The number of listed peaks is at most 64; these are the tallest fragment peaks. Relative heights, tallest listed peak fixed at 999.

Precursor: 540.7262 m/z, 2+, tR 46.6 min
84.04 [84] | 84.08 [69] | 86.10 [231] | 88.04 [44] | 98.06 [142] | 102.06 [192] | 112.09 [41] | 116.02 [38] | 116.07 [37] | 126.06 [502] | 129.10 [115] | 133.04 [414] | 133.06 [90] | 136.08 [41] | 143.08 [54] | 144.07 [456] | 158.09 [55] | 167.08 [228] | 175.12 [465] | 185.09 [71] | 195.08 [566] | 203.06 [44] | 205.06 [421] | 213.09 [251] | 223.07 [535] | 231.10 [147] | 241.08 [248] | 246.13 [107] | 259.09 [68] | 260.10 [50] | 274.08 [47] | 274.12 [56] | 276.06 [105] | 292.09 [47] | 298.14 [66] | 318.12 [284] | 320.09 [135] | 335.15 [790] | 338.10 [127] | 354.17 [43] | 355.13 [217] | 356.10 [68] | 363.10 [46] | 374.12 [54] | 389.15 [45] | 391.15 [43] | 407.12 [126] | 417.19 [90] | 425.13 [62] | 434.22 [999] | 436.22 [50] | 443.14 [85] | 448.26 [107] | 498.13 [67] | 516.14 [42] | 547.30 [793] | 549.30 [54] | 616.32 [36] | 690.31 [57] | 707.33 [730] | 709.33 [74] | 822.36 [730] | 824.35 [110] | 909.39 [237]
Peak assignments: [(175.12, "y1 +R"), (335.15, "y2 +C(+57.02)"), (434.22, "y3 +V"), (547.30, "y4 +L"), (707.33, "y5 +C(+57.02)"), (354.17, "y5++"), (822.36, "y6 +D"), (909.39, "y7 +S"), (259.09, "b2 +(+42.01)-ES"), (374.12, "b3 +D"), (158.09, "y1-NH3"), (318.12, "y2-NH3"), (417.19, "y3-NH3"), (690.31, "y5-NH3"), (241.08, "b2-H2O"), (516.14, "b4-H2O"), (144.07, "a1"), (231.10, "a2"), (246.13, "int. C(+57.02)L-CO"), (260.10, "int. VC(+57.02)"), (274.12, "int. C(+57.02)L"), (276.06, "int. DC(+57.02)"), (363.10, "int. SDC(+57.02)"), (389.15, "int. DC(+57.02)L"), (84.04, "E-H2O immonium"), (86.10, "L/I immonium"), (88.04, "D immonium"), (102.06, "E immonium"), (112.09, "R-NH3 immonium"), (133.04, "C(cam) immonium")]
Proposed sequence: (+42.01)-ESDC(+57.02)LVC(+57.02)R (confidence 0.99)
Share of listed intensity explained: 62% | Species: Homo sapiens | Residues the ladder does not order: none

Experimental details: Sample source (organism): Homo sapiens. Sample details: material: cells; genotype: wild type EGFR; treatment: EGF; extract: EGFR immunoprecipitate; method: AP-MS, Q Exactive. The proteins had been digested by trypsin. The experiment used HCD for fragmentation.